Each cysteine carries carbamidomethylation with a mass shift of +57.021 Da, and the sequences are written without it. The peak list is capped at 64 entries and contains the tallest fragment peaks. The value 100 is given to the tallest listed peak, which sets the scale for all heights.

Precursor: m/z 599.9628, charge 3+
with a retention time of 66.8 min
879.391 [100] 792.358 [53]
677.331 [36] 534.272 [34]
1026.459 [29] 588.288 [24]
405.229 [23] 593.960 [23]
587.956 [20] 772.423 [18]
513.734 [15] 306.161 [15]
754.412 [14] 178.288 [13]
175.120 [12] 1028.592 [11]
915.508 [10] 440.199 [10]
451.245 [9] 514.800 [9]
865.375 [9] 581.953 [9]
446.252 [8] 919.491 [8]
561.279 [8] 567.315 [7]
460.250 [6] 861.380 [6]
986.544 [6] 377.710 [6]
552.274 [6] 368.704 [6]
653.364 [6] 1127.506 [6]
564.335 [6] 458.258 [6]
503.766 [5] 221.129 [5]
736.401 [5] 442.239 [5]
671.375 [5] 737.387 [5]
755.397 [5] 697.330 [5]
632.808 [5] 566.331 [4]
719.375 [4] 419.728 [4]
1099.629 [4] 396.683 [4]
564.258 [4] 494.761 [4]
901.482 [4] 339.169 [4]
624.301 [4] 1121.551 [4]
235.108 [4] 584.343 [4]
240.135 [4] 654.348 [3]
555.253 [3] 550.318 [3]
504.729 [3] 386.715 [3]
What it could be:
1. QKVDLSTFSDE[+14.0157]EVMR	0.90
Molecular formula: C76H124N20O28S; Monoisotopic mass: 1796.8615 Da; Error: +2.8 ppm; Explained intensity: 75%; Cleavages seen: 10 of 14; Taxon: Escherichia coli; Neutral mass: 1796.867 Da; Stretches of unproven order: Q1-L5
Annotation: {"y7": 879.391, "y6": 792.358, "y5": 677.331, "y4": 534.272, "y8": 1026.459, "y3": 405.229, "parent-18^3": 593.960, "b7": 772.423, "y8^2": 513.734, "y2": 306.161, "b7-18": 754.412, "y1": 175.120, "y7^2": 440.199, "b8-18^2": 451.245, "b8": 919.491, "b10^2": 561.279, "b5-17": 567.315, "b8^2": 460.250, "y7-18": 861.380, "b7-18^2": 377.710, "b10-18^2": 552.274, "b6-18": 653.364, "y9": 1127.506, "b9^2": 503.766, "b6": 671.375, "b7-17": 755.397, "b12^2": 697.330, "b11^2": 632.808, "b5-18": 566.331, "y6^2": 396.683, "y9^2": 564.258, "b9-18^2": 494.761, "b8-18": 901.482, "y5^2": 339.169, "b11-17^2": 624.301, "b10": 1121.551, "int FS": 235.108, "b5": 584.343, "b2-17": 240.135, "b6-17": 654.348, "y9-18^2": 555.253, "y8-18^2": 504.729, "b7^2": 386.715}

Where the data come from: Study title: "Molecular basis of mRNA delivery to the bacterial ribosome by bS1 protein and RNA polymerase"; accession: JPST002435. Organism: Escherichia coli. Experimental condition: fraction: peptide SEC fraction 10. The digesting enzyme was trypsin. Data were collected with HCD fragmentation on Orbitrap Fusion Lumos.